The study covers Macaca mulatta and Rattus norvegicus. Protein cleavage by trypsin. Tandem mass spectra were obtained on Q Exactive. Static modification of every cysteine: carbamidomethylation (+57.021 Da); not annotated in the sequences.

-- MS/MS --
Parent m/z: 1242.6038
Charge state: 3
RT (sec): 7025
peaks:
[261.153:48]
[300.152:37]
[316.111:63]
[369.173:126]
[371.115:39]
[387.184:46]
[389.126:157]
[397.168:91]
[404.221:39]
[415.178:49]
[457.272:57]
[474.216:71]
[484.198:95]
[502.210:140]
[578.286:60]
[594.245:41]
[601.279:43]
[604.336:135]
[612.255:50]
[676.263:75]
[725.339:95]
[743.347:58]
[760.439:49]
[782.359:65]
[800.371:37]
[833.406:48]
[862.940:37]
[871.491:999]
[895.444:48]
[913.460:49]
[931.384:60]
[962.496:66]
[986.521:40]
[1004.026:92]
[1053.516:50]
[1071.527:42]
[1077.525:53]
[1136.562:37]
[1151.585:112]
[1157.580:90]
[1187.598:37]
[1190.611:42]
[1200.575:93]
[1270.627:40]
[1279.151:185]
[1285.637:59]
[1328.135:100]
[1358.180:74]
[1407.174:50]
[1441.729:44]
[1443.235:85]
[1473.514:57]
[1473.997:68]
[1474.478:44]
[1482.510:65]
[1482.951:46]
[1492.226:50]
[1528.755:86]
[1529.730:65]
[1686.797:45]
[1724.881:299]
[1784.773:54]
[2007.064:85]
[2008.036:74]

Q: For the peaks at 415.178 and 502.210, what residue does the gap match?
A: Peak-to-peak difference 87.032; matches serine (S), residue mass 87.032.

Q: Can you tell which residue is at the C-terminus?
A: That is arginine (R).

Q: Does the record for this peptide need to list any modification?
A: Yes, the peptide carries phosphorylation on S17.

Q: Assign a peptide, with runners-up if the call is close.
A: EEGVSQLGLGTPSAPES(+79.97)PGKPVSGVQGNDPGISLTQR
Estimated probability: 99%
Runners-up: none

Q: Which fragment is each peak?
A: 316.111 (b3+) | 387.184 (a4+) | 397.168 (b4-H2O+) | 404.221 (y3+) | 415.178 (b4+) | 474.216 (a5+) | 484.198 (b5-H2O+) | 502.210 (b5+) | 604.336 (y5+) | 612.255 (b6-H2O+) | 676.263 (PES(+79.97)PGK internal) | 725.339 (b7-H2O+) | 743.347 (b7+) | 782.359 (b8-H2O+) | 800.371 (b8+) | 862.940 (y17++) | 871.491 (y8+) | 895.444 (b9-H2O+) | 913.460 (b9+) | 986.521 (y9+) | 1004.026 (y20++) | 1053.516 (b11-H2O+) | 1071.527 (b11+) | 1151.585 (y23-H3PO4++) | 1157.580 (y11+) | 1200.575 (y23++) | 1279.151 (y26-H3PO4++) | 1285.637 (y12+) | 1328.135 (y26++) | 1358.180 (y28-H3PO4++) | 1407.174 (y28++) | 1441.729 (y14+) | 1443.235 (y30-H3PO4++) | 1492.226 (y30++) | 1528.755 (y15+) | 1724.881 (y17+) | 2007.064 (y20+)

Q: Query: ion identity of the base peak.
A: Ion y8+ is the peak at m/z 871.491: the last 8 residues (PGISLTQR), charge 1+.

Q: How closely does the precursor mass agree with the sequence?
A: That is an error of -1.3 ppm, since the calculated m/z is 1242.6055.

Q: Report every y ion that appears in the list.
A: y3, y5, y8, y9, y11, y12, y14, y15, y17, y20, y23, y26, y28 and y30.

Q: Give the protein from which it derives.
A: Tankyrase 1 binding protein 1 (Tnks1bp1, D3ZF26, Rattus norvegicus), residues 517 to 553.